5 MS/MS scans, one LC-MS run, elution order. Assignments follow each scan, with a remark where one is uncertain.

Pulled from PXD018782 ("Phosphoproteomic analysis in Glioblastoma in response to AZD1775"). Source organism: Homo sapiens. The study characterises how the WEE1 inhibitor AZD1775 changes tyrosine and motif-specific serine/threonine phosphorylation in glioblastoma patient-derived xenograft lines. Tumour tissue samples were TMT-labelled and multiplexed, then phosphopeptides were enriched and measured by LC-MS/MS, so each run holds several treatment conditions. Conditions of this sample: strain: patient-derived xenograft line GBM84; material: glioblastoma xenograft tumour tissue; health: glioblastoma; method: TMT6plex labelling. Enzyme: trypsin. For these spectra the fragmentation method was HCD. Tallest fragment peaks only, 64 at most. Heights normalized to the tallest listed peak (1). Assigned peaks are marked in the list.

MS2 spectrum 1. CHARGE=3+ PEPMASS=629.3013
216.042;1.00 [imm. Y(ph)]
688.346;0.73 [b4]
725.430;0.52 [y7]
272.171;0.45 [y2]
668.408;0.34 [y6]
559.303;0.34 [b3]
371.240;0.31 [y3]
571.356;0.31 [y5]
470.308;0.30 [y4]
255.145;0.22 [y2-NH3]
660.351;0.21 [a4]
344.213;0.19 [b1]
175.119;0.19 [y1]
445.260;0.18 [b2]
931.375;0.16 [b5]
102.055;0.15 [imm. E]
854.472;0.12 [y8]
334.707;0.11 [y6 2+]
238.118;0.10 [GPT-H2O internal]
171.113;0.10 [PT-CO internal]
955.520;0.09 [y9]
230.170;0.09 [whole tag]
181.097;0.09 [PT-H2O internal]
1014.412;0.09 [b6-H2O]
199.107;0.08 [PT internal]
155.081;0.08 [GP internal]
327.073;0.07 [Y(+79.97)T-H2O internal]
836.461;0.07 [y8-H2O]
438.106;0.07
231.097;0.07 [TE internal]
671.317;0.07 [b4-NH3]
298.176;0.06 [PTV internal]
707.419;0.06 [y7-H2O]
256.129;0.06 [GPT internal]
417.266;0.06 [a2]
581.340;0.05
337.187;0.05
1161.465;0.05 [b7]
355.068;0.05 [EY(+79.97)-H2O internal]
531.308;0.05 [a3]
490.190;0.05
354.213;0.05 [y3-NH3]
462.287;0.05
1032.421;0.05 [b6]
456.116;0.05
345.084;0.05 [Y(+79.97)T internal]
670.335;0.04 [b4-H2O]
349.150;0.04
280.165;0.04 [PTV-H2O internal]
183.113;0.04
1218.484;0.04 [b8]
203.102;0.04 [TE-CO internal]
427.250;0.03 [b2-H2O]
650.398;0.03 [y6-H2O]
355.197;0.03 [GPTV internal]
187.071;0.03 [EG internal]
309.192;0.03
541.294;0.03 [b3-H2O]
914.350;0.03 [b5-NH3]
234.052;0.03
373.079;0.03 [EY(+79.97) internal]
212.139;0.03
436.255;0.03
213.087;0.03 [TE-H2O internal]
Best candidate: (+229.16)-NTNEY(+79.97)TEGPTVVPR (99%)
Mods: a TMT 6/10/11-plex tag on the N-terminus and phosphorylation on Y5
Formula: C75[13C]4H126N20[15N]O30P
Bonds covered: 13 of 13
From protein: Protein sprouty homolog 2 (SPRY2, O43597)

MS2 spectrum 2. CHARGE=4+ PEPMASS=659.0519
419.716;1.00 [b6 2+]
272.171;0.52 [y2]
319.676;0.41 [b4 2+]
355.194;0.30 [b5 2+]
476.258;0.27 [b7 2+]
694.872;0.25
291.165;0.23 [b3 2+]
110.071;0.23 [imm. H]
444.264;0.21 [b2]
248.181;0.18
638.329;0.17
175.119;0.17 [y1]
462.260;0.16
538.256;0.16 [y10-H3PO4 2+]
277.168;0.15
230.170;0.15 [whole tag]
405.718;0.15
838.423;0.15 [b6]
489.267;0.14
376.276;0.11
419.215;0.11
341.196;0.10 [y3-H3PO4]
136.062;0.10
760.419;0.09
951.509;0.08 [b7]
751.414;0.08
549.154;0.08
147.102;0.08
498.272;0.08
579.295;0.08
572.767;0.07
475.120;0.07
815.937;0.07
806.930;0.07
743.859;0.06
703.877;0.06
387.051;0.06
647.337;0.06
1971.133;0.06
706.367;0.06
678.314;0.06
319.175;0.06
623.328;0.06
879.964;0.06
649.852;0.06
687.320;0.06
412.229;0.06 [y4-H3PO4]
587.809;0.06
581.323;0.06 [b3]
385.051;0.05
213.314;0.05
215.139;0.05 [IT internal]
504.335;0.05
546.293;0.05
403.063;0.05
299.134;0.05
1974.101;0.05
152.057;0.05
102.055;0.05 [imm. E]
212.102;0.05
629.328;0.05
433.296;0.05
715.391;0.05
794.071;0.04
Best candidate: (+229.16)-VDHGAEIITQS(+79.97)PGRS(+79.97)SVAS(+79.97)PR (45%); alternatively (+229.16)-VDHGAEIITQS(+79.97)PGRSS(+79.97)VAS(+79.97)PR (35%); alternatively (+229.16)-VDHGAEIIT(+79.97)QS(+79.97)PGRSSVAS(+79.97)PR (5%)
The peaks do not settle the modification site.
From protein: Microtubule-associated protein 2 (MAP2, P11137)

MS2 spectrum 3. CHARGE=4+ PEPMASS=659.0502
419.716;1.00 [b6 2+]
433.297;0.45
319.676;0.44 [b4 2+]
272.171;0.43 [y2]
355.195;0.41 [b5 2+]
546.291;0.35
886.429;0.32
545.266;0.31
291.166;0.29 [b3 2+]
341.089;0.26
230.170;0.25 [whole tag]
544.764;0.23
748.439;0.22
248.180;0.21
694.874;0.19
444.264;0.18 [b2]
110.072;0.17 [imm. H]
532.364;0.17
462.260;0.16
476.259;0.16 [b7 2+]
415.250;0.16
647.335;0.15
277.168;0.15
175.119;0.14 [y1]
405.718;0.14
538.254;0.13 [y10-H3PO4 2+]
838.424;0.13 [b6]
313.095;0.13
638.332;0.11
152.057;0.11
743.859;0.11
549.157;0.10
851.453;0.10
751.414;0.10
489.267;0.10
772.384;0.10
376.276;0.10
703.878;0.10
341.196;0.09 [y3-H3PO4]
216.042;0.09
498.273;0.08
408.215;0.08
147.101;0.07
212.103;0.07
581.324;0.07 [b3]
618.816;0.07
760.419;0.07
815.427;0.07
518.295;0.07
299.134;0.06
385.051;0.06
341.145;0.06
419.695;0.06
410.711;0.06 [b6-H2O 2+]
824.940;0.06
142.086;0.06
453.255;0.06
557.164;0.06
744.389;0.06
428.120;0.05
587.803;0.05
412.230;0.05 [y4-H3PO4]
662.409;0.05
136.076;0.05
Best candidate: (+229.16)-VDHGAEIITQS(+79.97)PGRS(+79.97)SVAS(+79.97)PR (40%); alternatively (+229.16)-VDHGAEIITQS(+79.97)PGRSS(+79.97)VAS(+79.97)PR (35%); alternatively (+229.16)-VDHGAEIIT(+79.97)QS(+79.97)PGRSSVAS(+79.97)PR (5%)
The peaks do not settle the modification site.

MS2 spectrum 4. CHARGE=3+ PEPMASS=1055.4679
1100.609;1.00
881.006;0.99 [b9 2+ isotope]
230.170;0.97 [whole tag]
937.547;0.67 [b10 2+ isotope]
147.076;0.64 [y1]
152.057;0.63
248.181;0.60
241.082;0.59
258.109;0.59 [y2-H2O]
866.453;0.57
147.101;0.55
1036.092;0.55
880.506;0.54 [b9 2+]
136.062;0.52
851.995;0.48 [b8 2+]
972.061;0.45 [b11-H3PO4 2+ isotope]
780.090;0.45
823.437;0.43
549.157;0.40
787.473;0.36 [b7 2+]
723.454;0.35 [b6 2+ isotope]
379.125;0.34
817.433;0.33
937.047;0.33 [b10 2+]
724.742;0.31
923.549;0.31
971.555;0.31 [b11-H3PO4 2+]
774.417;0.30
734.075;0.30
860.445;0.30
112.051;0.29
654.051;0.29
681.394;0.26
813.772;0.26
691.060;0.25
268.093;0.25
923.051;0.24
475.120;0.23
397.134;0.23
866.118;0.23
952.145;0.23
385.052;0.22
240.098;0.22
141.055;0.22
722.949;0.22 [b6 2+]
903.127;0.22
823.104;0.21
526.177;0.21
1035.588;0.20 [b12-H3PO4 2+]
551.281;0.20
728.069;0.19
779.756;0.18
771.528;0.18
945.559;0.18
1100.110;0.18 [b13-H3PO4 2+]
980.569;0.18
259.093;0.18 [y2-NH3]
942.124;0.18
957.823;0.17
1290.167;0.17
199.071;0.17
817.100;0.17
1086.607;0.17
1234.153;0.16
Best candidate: (+229.16)-K(+229.16)LEK(+229.16)EEEEGIS(+79.97)QES(+79.97)S(+79.97)EEEQ (95%)
Mods: a TMT 6/10/11-plex tag on the N-terminus, a TMT 6/10/11-plex tag on K1, a TMT 6/10/11-plex tag on K4, phosphorylation on S11, phosphorylation on S14 and phosphorylation on S15
Formula: C114[13C]12H208N26[15N]3O58P3
Bonds covered: 6 of 18
From protein: High mobility group protein HMG-I/HMG-Y (HMGA1, P17096)

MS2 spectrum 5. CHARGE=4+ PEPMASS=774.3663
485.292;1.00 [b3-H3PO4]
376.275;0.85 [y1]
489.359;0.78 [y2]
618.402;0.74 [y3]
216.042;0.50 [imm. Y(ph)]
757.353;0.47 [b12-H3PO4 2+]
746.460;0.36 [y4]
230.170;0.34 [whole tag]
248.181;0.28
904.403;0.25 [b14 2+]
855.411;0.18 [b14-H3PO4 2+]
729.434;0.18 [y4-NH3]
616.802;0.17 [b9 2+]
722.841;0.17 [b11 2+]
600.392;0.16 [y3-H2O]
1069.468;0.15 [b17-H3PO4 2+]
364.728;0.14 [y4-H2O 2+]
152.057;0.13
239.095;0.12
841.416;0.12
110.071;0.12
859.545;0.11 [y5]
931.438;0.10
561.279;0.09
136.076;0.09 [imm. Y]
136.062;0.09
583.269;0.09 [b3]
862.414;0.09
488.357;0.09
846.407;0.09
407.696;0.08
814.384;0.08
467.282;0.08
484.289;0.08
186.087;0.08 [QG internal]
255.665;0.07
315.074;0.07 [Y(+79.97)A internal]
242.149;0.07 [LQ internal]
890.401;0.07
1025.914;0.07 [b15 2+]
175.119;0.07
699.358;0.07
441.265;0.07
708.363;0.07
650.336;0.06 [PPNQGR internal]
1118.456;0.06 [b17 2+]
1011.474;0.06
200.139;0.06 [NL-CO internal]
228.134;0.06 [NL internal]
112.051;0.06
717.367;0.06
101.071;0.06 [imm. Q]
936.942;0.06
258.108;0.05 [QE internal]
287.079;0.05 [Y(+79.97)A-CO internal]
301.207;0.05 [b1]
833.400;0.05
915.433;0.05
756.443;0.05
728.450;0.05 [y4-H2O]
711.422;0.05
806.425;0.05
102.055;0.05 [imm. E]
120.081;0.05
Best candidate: (+229.16)-ATT(+79.97)PPNQGRPDS(+79.97)PVY(+79.97)ANLQELK(+229.16) (75%); alternatively (+229.16)-AT(+79.97)TPPNQGRPDS(+79.97)PVY(+79.97)ANLQELK(+229.16) (20%)
The peaks do not settle the modification site.
From protein: Rho GTPase-activating protein 12 (ARHGAP12, Q8IWW6)